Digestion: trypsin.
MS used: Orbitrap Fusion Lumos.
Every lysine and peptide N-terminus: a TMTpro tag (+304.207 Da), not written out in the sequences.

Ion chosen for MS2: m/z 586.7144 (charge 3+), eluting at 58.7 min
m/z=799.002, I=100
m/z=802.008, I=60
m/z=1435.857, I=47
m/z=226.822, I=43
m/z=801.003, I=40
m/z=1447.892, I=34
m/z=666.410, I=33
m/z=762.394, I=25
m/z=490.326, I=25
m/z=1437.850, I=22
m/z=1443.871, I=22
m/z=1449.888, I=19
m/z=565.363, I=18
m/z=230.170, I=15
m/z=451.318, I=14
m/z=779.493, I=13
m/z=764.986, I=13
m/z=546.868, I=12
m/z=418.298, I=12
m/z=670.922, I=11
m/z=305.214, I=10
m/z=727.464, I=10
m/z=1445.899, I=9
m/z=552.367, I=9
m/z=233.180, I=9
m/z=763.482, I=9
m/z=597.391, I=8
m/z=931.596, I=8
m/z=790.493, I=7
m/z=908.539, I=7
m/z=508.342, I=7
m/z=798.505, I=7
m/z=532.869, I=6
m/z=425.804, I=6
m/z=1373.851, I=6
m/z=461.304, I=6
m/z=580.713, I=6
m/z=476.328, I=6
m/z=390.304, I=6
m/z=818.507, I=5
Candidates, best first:
1. LKEITGGK, near certain, 99%
PTMs: only the fixed ones | Elemental formula: C61[13C]21H143N13[15N]6O21 | Calculated mass: 1757.1233 Da | Mass error: -1.1 ppm | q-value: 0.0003 | Measured neutral mass: 1757.121 Da | Stretches of unproven order: none
Peak identities: 305.21 tag ion, 390.30 a1, 418.30 b1, 425.80 b2++, 451.32 y1, 490.33 b3++, 508.34 y2, 546.87 b4++, 565.36 y3, 580.71 prec-H2O+++, 597.39 b5++, 666.41 y4, 670.92 y7++, 779.49 y5, 908.54 y6